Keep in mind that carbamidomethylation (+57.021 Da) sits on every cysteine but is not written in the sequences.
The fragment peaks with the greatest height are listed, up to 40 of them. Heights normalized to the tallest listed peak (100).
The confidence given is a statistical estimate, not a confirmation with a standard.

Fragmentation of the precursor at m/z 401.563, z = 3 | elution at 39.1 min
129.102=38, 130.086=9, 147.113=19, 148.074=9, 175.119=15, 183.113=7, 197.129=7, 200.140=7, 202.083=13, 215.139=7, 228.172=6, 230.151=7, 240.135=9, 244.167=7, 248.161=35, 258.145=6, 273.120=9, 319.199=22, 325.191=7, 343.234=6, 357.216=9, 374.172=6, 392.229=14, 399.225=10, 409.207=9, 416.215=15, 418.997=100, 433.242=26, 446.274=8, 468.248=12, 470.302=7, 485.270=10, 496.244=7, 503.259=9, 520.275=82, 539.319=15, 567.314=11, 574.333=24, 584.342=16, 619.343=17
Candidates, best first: {"VKEINVSNATK": 0.99}
PTMs: none
Chemical formula: C51H91N15O18
Calculated monoisotopic mass: 1201.6667 Da
Explained intensity: 57%
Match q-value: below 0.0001
Protein's organism: Caenorhabditis elegans
Precursor neutral mass: 1201.667 Da
Order not shown by the fragments: V1-K2
Peak assignments:
520.28 y5
129.10 y1-H2O
248.16 y2
433.24 y4
319.20 y3
147.11 y1
619.34 y6
584.34 b5
416.22 y4-NH3
202.08 internal-SN
567.31 b5-NH3
485.27 internal-KEIN
130.09 y1-NH3
240.14 internal-KE-H2O
357.22 b3
273.12 internal-SNA
230.15 y2-H2O
470.30 b4
258.15 internal-KE
374.17 internal-SNAT
228.17 b2

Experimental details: Origin (species): Caenorhabditis elegans. Conditions of this sample: material: whole body; genotype: wild type; treatment: Pseudomonas lurida MYb11; time: 12 h post L4 (young adult); medium: peptone-free medium plates. Proteins were digested with trypsin. Precursors were fragmented using HCD; instrument: Orbitrap Fusion Lumos.